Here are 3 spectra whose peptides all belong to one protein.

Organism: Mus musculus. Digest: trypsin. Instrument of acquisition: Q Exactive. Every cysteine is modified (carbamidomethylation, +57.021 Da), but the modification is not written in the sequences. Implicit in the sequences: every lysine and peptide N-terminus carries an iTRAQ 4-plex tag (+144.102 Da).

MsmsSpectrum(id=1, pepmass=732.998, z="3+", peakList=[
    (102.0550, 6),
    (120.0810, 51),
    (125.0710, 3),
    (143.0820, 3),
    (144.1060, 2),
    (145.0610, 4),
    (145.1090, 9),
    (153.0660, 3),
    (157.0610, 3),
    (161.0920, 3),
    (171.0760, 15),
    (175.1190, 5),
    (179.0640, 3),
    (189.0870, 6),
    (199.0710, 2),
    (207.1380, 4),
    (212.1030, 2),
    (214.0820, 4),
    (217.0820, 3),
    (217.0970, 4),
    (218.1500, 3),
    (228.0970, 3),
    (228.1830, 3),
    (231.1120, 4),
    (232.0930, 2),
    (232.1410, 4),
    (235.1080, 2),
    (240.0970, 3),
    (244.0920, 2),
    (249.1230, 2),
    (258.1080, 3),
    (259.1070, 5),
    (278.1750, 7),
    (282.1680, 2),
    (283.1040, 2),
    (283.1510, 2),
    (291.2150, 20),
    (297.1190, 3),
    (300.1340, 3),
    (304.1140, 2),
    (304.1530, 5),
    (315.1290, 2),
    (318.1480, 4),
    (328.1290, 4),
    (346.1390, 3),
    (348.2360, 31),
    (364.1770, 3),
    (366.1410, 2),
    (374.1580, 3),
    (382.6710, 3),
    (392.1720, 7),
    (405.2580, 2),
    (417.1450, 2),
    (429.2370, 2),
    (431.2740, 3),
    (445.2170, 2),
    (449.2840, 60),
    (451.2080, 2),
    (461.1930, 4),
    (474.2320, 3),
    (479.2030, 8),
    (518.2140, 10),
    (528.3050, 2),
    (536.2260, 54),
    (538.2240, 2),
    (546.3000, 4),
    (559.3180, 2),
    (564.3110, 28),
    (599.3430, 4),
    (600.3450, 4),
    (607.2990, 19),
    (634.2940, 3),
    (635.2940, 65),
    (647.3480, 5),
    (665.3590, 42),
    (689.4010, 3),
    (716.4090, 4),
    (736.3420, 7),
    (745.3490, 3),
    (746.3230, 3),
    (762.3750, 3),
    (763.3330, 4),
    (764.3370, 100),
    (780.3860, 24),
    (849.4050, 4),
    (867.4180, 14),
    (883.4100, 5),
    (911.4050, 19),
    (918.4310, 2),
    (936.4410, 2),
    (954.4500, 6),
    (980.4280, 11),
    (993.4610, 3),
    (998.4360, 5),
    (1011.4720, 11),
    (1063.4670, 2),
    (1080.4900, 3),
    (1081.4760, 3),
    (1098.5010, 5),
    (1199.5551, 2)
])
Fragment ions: y(1) +K at 291.22; y(2) +G at 348.24; y(3) +T at 449.28; y(4) +D at 564.31; y(5) +T at 665.36; y(6) +N(+0.98) at 780.39; y(7) +S at 867.42; y(8) +S at 954.45; y(9) +G at 1011.47; y(10) +S at 1098.50; y(11) +T at 1199.56; b(1) +S at 232.14; b(2) +C at 392.17; b(3) +S at 479.20; b(4) +G at 536.23; b(5) +V at 635.29; b(6) +E at 764.34; b(7) +F at 911.41; b(8) +S at 998.44; y(3)-H2O at 431.27; y(4)-H2O at 546.30; y(5)-H2O at 647.35; y(6)-H2O at 762.38; y(7)-H2O at 849.41; y(8)-H2O at 936.44; y(9)-H2O at 993.46; y(10)-H2O at 1080.49; b(2)-H2O at 374.16; b(3)-H2O at 461.19; b(4)-H2O at 518.21; b(6)-H2O at 746.32; b(8)-H2O at 980.43; b(9)-H2O at 1081.48; a(2) at 364.18; a(3) at 451.21; a(5) at 607.30; a(6) at 736.34; a(7) at 883.41; internal SG at 145.06; internal ST-CO at 161.09; internal ST-H2O at 171.08; internal ST at 189.09; internal N(+0.98)T-H2O at 199.07; internal SGS-H2O at 214.08; internal N(+0.98)T at 217.08; internal FS-H2O at 217.10; internal SGS at 232.09; internal FS at 235.11; internal SN(+0.98)T at 304.11; E immonium at 102.06; F immonium at 120.08; intact tag at 145.11
Plausible peptides:
  SCSGVEFSTSGSSN(+0.98)TDTGK [near certain]

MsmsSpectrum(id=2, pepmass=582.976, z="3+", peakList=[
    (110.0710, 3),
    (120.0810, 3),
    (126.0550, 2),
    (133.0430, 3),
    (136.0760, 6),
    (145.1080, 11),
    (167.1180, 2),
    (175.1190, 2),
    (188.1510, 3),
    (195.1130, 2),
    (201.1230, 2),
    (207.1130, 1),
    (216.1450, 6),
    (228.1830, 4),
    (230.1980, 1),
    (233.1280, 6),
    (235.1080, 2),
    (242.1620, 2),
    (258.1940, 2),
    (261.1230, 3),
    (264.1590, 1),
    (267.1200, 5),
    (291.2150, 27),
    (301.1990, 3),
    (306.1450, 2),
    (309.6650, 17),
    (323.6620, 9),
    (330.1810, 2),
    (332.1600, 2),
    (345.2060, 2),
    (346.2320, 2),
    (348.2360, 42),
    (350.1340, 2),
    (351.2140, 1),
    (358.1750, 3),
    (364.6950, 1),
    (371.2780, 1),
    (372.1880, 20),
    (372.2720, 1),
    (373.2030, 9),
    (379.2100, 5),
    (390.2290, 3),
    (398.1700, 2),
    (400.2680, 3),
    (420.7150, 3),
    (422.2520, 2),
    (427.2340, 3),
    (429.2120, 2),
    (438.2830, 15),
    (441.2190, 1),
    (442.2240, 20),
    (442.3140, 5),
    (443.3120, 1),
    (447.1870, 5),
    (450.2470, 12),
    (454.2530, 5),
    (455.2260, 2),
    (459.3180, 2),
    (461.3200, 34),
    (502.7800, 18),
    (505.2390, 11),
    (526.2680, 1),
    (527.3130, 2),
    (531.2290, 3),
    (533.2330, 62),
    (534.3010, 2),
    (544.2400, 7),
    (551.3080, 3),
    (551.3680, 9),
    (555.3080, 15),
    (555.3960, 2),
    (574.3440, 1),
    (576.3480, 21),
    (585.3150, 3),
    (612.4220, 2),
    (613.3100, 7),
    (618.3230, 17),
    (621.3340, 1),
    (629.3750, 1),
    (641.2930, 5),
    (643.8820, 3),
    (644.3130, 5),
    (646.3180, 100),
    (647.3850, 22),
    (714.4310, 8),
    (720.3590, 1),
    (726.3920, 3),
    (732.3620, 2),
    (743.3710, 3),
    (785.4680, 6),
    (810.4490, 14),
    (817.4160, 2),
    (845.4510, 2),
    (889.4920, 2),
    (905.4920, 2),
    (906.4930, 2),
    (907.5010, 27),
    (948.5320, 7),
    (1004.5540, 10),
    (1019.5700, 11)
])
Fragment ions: y(1) +K at 291.22; y(2) +G at 348.24; y(3) +L at 461.32; y(4) +D at 576.35; y(5) +A at 647.39; y(6) +Y at 810.45; y(7) +P at 907.50; y(7)^2 at 454.25; y(8) +P at 1004.55; y(8)^2 at 502.78; y(9)^2 +P at 551.31; b(1) +P at 242.16; b(2) +M at 373.20; b(3) +C at 533.23; b(4) +I at 646.32; b(5) +P at 743.37; y(3)-H2O at 443.31; y(5)-H2O at 629.38; y(7)-H2O at 889.49; a(2) at 345.21; a(3) at 505.24; a(4) at 618.32; internal PP-CO at 167.12; internal PP at 195.11; internal YA-CO at 207.11; internal PY-CO at 233.13; internal YA at 235.11; internal PY at 261.12; internal PYA at 332.16; internal YAD at 350.13; internal PPY at 358.18; internal PPYA at 429.21; internal PYAD at 447.19; internal PPPY at 455.23; internal PPPYA at 526.27; internal PPYAD at 544.24; internal PPPYAD at 641.29; C(cam) immonium at 133.04; Y immonium at 136.08; intact tag at 145.11
Plausible peptides:
  PMCIPPPYADLGK [near certain]

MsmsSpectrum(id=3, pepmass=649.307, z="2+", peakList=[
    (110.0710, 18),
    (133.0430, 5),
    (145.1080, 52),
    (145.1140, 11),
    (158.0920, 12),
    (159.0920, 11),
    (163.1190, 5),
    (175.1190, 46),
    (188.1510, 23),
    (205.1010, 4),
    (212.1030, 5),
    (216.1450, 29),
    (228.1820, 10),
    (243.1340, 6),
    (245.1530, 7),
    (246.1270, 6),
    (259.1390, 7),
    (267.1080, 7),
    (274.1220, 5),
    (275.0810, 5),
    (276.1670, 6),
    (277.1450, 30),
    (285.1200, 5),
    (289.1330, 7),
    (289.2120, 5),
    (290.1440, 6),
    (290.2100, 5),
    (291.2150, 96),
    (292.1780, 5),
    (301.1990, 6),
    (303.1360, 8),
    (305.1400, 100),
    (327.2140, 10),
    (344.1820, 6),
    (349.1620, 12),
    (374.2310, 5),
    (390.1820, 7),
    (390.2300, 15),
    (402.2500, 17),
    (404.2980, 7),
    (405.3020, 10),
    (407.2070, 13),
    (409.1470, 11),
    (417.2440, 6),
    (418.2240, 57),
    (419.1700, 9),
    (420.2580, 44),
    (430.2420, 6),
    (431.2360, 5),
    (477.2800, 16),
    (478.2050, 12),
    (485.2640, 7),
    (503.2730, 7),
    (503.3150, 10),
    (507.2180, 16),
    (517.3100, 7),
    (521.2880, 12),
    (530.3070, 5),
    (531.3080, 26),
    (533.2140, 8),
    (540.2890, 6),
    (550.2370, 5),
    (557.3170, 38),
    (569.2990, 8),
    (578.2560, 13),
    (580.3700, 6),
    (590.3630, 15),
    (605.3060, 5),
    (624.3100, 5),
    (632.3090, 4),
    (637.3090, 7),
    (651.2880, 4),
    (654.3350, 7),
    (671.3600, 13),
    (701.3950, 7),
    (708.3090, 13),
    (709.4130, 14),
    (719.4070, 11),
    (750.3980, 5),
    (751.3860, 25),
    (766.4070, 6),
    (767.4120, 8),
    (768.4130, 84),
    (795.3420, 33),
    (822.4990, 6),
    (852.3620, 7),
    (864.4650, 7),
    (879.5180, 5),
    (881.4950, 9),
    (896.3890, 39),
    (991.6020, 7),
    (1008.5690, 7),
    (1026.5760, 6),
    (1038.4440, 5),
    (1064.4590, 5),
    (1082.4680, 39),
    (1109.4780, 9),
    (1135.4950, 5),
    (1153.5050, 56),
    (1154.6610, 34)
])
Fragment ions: y(1) +R at 175.12; y(2) +T at 276.17; y(4) +NC at 550.24; y(5) +T at 651.29; y(6) +G at 708.31; y(7) +S at 795.34; y(8) +T at 896.39; y(9) +W at 1082.47; b(1) +A at 216.15; b(3) +WT at 503.27; y(1)-NH3 at 158.09; y(2)-NH3 at 259.14; y(3)-NH3 at 419.17; y(4)-NH3 at 533.21; y(9)-H2O at 1064.46; b(3)-H2O at 485.26; a(1) at 188.15; a(2) at 374.23; C(cam) immonium at 133.04; W immonium at 159.09; intact tag at 145.11
Plausible peptides:
  AWTSGTNCTR [near certain]

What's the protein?
Non-selective voltage-gated ion channel VDAC2 (Vdac2, Q60930).

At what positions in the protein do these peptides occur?
PMCIPPPYADLGK (12-24), SCSGVEFSTSGSSNTDTGK (47-65), AWTSGTNCTR (221-230).

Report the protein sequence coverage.
Covered residues: 42/295 (14%).